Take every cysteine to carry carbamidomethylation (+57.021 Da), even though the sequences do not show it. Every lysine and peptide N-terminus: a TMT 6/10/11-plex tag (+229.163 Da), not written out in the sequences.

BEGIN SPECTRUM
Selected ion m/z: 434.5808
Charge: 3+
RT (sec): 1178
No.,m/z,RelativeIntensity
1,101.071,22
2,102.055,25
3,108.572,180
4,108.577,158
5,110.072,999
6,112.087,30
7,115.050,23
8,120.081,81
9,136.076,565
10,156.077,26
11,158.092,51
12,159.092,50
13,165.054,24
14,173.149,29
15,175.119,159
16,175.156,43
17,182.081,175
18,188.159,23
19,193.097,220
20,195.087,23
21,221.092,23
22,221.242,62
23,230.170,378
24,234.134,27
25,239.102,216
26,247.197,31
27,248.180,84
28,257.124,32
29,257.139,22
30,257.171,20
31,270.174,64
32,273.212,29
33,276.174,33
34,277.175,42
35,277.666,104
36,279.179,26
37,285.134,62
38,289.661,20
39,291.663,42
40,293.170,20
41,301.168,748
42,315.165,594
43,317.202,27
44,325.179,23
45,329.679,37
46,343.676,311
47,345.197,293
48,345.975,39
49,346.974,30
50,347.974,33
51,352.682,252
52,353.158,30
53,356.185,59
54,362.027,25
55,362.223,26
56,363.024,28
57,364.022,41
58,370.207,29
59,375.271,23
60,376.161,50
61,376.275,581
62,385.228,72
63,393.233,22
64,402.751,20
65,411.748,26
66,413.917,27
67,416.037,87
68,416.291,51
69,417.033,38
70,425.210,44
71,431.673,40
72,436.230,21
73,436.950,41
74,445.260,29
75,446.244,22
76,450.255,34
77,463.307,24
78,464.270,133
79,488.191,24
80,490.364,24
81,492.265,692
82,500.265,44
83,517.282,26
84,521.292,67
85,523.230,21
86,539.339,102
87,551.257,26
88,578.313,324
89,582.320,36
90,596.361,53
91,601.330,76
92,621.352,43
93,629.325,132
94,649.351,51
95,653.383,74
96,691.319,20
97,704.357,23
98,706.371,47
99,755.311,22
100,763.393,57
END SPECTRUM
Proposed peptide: YGAGAGGYK (0.99)
Modifications: only the fixed ones
Error: +1.9 ppm
Intensity explained: 24%
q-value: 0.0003
Observed mass: 1300.721 Da
Residues the ladder does not order: none
Fragment assignments: 136.076 immonium Y, 230.170 intact tag, 270.174 y2++, 376.275 y1, 393.233 b1, 450.255 b2, 521.292 b3, 539.339 y2, 578.313 b4, 596.361 y3, 621.352 a5, 649.351 b5, 653.383 y4, 706.371 b6, 763.393 b7

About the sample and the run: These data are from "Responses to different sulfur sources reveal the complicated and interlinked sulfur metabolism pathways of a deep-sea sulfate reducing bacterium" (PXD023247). The sample comes from Oceanidesulfovibrio marinus. Experimental condition: run type: fraction series; strain: CS1; material: cells. Enzyme: trypsin. Fragmentation: HCD; instrument: Q Exactive Plus.